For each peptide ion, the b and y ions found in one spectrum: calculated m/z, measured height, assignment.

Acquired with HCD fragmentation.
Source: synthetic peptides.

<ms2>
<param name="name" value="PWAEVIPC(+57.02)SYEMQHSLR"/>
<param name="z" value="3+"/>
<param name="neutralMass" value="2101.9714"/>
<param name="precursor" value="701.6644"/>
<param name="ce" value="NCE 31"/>
<mz>175.1190 284.1393 288.2030 355.1765 375.2350 386.2001 450.7214 484.2191 512.2939 532.2531 575.7691 583.2875 640.3525 655.7844 696.3715 704.3109 760.8528 771.3930 810.3871 874.9084 900.4356 910.4269 1063.4989 1150.5310 1310.5616 1407.6144 1520.6985</mz>
<intensity>0.050 0.301 0.008 0.122 0.063 0.014 0.009 0.149 0.095 0.016 0.016 0.198 0.076 0.074 0.186 1.000 0.160 0.129 0.013 0.024 0.139 0.066 0.056 0.184 0.071 0.453 0.014</intensity>
<assignment>"y1" "b2" "y2" "b3" "y3" "y6²⁺" "y7²⁺" "b4" "y4" "y8²⁺" "y9²⁺" "b5" "y5" "y10²⁺" "b6" "y11²⁺" "y12²⁺" "y6" "y13²⁺" "y14²⁺" "y7" "y15²⁺" "y8" "y9" "y10" "y11" "y12"</assignment>
</ms2>

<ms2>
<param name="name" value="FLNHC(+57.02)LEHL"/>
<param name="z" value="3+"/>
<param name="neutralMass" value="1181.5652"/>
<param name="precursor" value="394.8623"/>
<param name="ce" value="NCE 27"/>
<mz>132.1019 256.6344 261.1598 269.1608 336.1627 398.2034 404.6922 457.7131 461.7136 511.2875 518.2557 526.2426 671.3181 785.3763 808.3770 914.4189 922.4200</mz>
<intensity>0.112 0.020 0.075 0.256 0.037 0.092 0.574 0.010 1.000 0.106 0.892 0.036 0.358 0.018 0.170 0.050 0.036</intensity>
<assignment>"y1" "b4²⁺" "b2" "y2" "y5²⁺" "y3" "y6²⁺" "b7²⁺" "y7²⁺" "y4" "y8²⁺" "b8²⁺" "y5" "b6" "y6" "b7" "y7"</assignment>
</ms2>

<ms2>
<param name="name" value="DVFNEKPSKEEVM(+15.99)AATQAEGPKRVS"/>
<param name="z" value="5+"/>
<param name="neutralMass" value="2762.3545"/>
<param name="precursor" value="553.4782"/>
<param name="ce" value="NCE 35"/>
<mz>106.0499 215.1026 258.1486 293.6872 322.1979 361.2194 386.7192 422.2378 454.5663 486.2671 523.2693 536.7909 572.3094 586.3671 607.8280 616.3157 643.3886 677.6774 681.3457 720.3757 730.8799 763.3899 772.4312 795.4012 843.4683 971.5269 1016.0124 1072.5746</mz>
<intensity>1.000 0.730 0.154 0.199 0.845 0.080 0.105 0.338 0.075 0.376 0.105 0.737 0.545 0.281 0.565 0.160 0.750 0.622 0.446 0.238 0.145 0.165 0.429 0.110 0.396 0.122 0.097 0.116</intensity>
<assignment>"y1" "b2" "y7³⁺" "y5²⁺" "y6²⁺" "y3" "y7²⁺" "y8²⁺" "y13³⁺" "y9²⁺" "b9²⁺" "y10²⁺" "y11²⁺" "y5" "y12²⁺" "y17³⁺" "y6" "y19³⁺" "y13²⁺" "y20³⁺" "y14²⁺" "y21³⁺" "y7" "y15²⁺" "y8" "y9" "y19²⁺" "y10"</assignment>
</ms2>

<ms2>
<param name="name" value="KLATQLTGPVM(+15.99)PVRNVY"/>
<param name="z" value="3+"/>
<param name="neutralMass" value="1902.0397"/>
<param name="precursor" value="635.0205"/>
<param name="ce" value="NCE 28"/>
<mz>182.0812 242.1863 281.1496 313.2234 374.2110 378.7343 407.2451 447.7287 455.7715 505.3057 542.3297 545.7893 551.2936 574.3000 578.8234 624.8239 650.3621 655.4138 681.3659 747.4148 754.9345 756.4614 811.9560 813.4828 861.4902 894.4502 993.5186 1009.6041 1090.5714 1147.5929 1156.6394</mz>
<intensity>0.121 0.018 0.012 0.021 0.142 0.022 0.030 0.094 0.113 0.073 0.060 0.092 0.056 0.053 0.068 0.019 0.021 0.079 0.010 1.000 0.009 0.096 0.099 0.309 0.121 0.239 0.041 0.203 0.017 0.024 0.031</intensity>
<assignment>"y1" "b2" "y2" "b3" "y6²⁺" "b7²⁺" "b8²⁺" "y7²⁺" "b9²⁺" "b10²⁺" "b5" "y9²⁺" "y4" "y10²⁺" "b11²⁺" "y11²⁺" "y5" "b6" "y12²⁺" "y6" "b14²⁺" "b7" "b15²⁺" "b8" "b16²⁺" "y7" "y8" "b10" "y9" "y10" "b11"</assignment>
</ms2>